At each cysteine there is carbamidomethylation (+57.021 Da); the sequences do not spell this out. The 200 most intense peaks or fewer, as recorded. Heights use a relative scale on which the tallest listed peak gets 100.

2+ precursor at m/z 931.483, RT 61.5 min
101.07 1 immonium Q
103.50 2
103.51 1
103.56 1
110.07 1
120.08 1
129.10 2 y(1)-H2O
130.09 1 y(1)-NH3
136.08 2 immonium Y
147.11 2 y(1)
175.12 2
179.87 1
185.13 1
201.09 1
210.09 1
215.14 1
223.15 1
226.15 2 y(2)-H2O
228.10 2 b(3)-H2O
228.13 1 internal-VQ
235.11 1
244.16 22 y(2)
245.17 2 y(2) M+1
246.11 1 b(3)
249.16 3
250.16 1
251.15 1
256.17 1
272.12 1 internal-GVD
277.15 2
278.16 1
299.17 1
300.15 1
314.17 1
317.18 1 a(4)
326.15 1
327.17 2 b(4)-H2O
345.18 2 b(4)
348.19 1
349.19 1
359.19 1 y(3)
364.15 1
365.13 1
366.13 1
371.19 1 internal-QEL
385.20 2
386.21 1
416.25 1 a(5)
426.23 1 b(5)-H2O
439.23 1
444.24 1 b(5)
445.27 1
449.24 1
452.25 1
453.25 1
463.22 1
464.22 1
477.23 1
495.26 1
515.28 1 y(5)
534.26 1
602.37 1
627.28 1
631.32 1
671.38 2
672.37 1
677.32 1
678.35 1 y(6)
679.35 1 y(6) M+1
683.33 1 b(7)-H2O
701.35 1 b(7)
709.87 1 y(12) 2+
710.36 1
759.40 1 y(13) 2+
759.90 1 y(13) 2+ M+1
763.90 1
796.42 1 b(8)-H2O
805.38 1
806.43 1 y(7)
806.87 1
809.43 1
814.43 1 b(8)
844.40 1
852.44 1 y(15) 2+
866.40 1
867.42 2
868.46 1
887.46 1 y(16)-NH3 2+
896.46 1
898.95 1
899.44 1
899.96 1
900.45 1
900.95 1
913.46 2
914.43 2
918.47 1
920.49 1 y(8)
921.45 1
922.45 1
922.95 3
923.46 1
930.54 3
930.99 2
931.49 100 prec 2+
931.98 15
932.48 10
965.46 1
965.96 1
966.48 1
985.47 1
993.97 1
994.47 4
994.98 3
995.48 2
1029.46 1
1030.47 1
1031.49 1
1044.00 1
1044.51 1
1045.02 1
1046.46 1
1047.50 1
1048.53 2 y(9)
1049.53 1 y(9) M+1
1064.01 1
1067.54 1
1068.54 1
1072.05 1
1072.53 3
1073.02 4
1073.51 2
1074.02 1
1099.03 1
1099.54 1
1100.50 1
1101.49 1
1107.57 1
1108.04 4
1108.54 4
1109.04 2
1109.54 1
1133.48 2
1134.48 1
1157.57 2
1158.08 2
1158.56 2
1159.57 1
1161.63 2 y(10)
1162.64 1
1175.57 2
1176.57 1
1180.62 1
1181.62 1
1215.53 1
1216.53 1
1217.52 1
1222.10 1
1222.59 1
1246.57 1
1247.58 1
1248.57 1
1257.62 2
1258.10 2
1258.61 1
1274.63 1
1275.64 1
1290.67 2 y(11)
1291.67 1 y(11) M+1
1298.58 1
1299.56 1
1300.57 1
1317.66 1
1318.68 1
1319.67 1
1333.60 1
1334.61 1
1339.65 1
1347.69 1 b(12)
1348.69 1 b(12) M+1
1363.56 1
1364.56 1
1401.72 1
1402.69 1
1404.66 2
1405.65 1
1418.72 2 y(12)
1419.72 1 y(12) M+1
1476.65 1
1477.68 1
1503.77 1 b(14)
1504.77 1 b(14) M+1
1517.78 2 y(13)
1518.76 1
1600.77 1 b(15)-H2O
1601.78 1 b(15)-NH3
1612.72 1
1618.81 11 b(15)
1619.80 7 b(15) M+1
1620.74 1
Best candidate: ASSVVQELQNKYGVDPK
Certainty: 0.99
Elemental formula: C81H132N22O28; Calculated monoisotopic mass: 1860.9581 Da; Share of listed intensity explained: 53%; Bond coverage: 14 of 16; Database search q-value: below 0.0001; Residues the ladder does not order: A1-S2, G13-V14
Probably mixed in: IYAEVAGVGMSADAHHLTASHPEGLGAK, 3+, precursor 930.46. Ions: 277.15 b(2), 348.19 b(3), 445.27 y(5), 477.23 b(4), 671.38 y(7), 1067.54 y(11)

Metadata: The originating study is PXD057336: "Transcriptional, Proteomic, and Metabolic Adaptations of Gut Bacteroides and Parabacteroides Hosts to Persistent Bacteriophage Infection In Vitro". The digestion used trypsin. The peptide ions were fragmented by HCD; the mass spectrometer was Orbitrap Exploris 480.